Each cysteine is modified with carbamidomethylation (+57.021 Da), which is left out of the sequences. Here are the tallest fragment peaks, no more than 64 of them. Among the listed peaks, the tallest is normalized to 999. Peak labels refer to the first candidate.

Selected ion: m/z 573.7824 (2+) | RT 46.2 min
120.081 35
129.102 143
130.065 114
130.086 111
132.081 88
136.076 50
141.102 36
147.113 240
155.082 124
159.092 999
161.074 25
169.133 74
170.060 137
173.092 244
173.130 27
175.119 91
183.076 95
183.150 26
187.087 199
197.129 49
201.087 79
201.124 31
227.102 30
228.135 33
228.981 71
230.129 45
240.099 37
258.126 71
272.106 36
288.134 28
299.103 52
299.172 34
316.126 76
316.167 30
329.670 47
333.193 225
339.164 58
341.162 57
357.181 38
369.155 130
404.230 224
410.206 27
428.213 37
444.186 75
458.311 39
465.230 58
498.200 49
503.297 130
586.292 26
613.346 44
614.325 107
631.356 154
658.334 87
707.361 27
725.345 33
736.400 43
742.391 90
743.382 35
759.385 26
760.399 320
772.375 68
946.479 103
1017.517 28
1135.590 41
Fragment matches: 147.113 -> y1, 333.193 -> y2, 404.230 -> y3, 503.297 -> y4, 631.356 -> y5, 760.399 -> y6, 946.479 -> y7, 1017.517 -> y8, 201.087 -> b2, 129.102 -> y1-H2O, 130.086 -> y1-NH3, 316.167 -> y2-NH3, 614.325 -> y5-NH3, 742.391 -> y6-H2O, 465.230 -> y7-NH3++, 183.076 -> b2-H2O, 369.155 -> b3-H2O, 498.200 -> b4-H2O, 173.092 -> a2, 228.135 -> int QV, 230.129 -> int AW-CO, 258.126 -> int AW, 299.172 -> int QVA, 428.213 -> int EQVA, 444.186 -> int WEQ, 159.092 -> immonium W
Peptide matches:
- EAWEQVAWK [99%]
Modifications: none; Chemical formula: C54H75N13O15; Precursor error: -0.3 ppm; Bonds covered: 8 of 8; Measured neutral mass: 1145.550 Da

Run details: Sample details: organism: Metallosphaera javensis; material: whole cells; treatment: none (host monoculture). enzyme=trypsin. Instrument used: Orbitrap Exploris 480. Fragmentation used: HCD.